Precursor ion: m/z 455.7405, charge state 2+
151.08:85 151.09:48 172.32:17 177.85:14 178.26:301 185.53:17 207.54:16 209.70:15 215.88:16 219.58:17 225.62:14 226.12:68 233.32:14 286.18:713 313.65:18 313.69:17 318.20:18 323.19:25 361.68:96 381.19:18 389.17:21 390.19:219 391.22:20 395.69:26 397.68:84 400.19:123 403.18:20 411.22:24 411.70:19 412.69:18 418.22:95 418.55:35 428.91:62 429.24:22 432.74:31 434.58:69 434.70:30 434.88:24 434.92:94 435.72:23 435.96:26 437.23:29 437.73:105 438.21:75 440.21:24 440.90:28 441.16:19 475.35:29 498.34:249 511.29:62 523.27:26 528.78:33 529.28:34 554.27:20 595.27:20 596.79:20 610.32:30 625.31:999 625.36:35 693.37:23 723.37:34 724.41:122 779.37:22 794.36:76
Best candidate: GEGRPQPGL [high]
Modifications: none
Calculated monoisotopic mass: 909.4668 Da
Precursor error: -0.4 ppm
Backbone bonds with an ion: 5 of 8
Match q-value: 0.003
Stretches of unproven order: G1-E2, G3-R4, P5-Q6
Identified fragments: 286.18 = y3+ +PGL, 511.29 = y5+ +PQ, 724.41 = y7+ +GR, 400.19 = b4+, 625.31 = b6+ +PQ, 361.68 = b7++ +P, 779.37 = b8+ +G, 390.19 = b8++, 418.22 = y8-H2O++, 381.19 = b8-H2O++, 226.12 = int PQ

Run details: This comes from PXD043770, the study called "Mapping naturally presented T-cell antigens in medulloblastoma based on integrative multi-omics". This one is from Homo sapiens. Recorded for this sample: material: brain tumor tissue; clinical group: medulloblastoma; extract: HLA class I immunoprecipitation (W6/32). Proteolytic digestion was not part of the sample preparation. The fragmentation method was CID, and the measurements were made on Orbitrap Fusion Lumos.